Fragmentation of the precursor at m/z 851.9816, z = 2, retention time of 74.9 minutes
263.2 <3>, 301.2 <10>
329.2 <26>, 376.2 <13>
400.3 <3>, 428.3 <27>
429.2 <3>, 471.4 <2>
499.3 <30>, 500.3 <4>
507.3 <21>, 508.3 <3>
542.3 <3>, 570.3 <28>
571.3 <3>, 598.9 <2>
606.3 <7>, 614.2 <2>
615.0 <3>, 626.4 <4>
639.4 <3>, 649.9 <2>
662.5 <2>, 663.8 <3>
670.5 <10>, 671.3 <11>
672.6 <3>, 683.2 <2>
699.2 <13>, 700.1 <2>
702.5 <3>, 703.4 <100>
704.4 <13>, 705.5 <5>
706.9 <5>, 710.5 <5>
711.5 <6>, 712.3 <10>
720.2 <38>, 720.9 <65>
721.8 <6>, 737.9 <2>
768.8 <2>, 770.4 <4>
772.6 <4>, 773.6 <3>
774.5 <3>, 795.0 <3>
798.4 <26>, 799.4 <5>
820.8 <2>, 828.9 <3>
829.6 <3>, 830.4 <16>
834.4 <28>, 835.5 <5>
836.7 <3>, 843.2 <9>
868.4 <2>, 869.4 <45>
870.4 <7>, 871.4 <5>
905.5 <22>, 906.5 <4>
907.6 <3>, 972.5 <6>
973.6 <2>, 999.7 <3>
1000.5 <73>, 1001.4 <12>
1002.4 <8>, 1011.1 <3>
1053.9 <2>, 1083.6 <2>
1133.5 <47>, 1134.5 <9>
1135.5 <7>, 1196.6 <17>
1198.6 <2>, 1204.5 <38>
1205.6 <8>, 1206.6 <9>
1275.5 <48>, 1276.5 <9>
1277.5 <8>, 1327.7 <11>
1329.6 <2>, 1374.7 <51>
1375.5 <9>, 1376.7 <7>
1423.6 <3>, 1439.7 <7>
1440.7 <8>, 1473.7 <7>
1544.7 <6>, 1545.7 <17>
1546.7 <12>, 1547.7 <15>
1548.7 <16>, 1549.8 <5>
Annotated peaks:
- 301.2: a(1)
- 329.2: b(1)
- 376.2: y(1)
- 400.3: a(2)
- 428.3: b(2)
- 429.2: b(2) iso1
- 471.4: a(3)
- 499.3: b(3)
- 500.3: b(3) iso1
- 507.3: y(2)
- 508.3: y(2) iso1
- 542.3: a(4)
- 570.3: b(4)
- 571.3: b(4) iso1
- 606.3: y(3)
- 703.4: y(4)
- 704.4: y(4) iso1
- 798.4: b(5)
- 799.4: b(5) iso1
- 834.4: y(5)
- 835.5: y(5) iso1
- 843.2: p-H2O(2+)
- 869.4: b(6)
- 870.4: b(6) iso1
- 905.5: y(6)
- 906.5: y(6) iso1
- 972.5: a(7)
- 1000.5: b(7)
- 1001.4: b(7) iso1
- 1133.5: y(7)
- 1134.5: y(7) iso1
- 1196.6: b(9)
- 1204.5: y(8)
- 1205.6: y(8) iso1
- 1275.5: y(9)
- 1276.5: y(9) iso1
- 1327.7: b(10)
- 1374.7: y(10)
- 1375.5: y(10) iso1
Top hit: [+229.1629]-VVAAC[+125.0477]AMPVMK[+229.1629]
Reliability: 0.99
Modifications: a TMT 6/10/11-plex tag on the N-terminus, N-ethylmaleimide on C5 and a TMT 6/10/11-plex tag on K11; Molecular formula: C70[13C]8H133N15[15N]2O18S3; Calculated mass: 1701.9386 Da; Error: +5.9 ppm; Intensity explained: 65%; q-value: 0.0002; Protein: NADH-ubiquinone oxidoreductase 75 kDa subunit, mitochondrial (Ndufs1, Q91VD9); Position in protein: 88-98; Protein's organism: Mus musculus; Residues whose order the peaks leave open: none

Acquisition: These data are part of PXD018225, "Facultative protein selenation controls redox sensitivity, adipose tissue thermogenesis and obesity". This sample is of Mus musculus origin. Proteolysis was carried out with trypsin. Fragmentation: CID; instrument: LTQ Orbitrap Velos. Fragment masses are of low resolution, good to about 0.5 m/z.